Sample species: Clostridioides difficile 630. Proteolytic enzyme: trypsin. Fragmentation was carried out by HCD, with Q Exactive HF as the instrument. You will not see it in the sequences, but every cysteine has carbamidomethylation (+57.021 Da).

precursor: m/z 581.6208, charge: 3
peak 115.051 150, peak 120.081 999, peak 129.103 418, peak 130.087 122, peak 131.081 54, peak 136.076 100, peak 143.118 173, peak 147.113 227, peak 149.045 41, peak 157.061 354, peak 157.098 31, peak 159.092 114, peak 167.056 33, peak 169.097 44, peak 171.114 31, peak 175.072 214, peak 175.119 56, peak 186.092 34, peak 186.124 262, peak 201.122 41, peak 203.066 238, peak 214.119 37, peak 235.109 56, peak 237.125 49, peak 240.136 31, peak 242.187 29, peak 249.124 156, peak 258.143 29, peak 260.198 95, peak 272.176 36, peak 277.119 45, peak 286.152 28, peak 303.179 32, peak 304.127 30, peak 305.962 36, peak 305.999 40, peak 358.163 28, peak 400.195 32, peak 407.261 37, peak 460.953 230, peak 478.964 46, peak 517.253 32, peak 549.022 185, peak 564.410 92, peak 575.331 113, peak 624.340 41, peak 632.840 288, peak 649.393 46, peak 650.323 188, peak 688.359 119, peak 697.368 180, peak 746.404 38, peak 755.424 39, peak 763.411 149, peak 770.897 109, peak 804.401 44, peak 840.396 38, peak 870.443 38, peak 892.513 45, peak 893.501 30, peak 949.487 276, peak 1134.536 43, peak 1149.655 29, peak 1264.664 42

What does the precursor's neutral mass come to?
It comes to 1741.841 Da, via (m/z − 1.00728) × 3.

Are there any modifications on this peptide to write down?
Yes, it has deamidation on N5.

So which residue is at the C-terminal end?
Lysine, symbol K.

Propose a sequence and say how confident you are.
SDFEN(deam)GSLKDIEFLK
Posterior probability: 99%

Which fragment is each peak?
imm F 120.081; y1-H2O+ 129.103; y1-NH3+ 130.087; y1+ 147.113; a2+ 175.072; internal SL 201.122; b2+ 203.066; internal GSL-H2O 240.136; y2-H2O+ 242.187; internal FE-CO 249.124; internal GSL 258.143; y2+ 260.198; internal FE 277.119; internal DIE 358.163; y3+ 407.261; y10++ 575.331; y11-NH3++ 624.340; y11++ 632.840; y5+ 649.393; y12-H2O++ 688.359; y12++ 697.368; y6-H2O+ 746.404; y13++ 770.897; y7+ 892.513; y10+ 1149.655; y11+ 1264.664

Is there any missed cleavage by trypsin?
1: after K9.

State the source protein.
3-mercaptopyruvate sulfurtransferase (sseA, Q18C56), residues 210 to 224.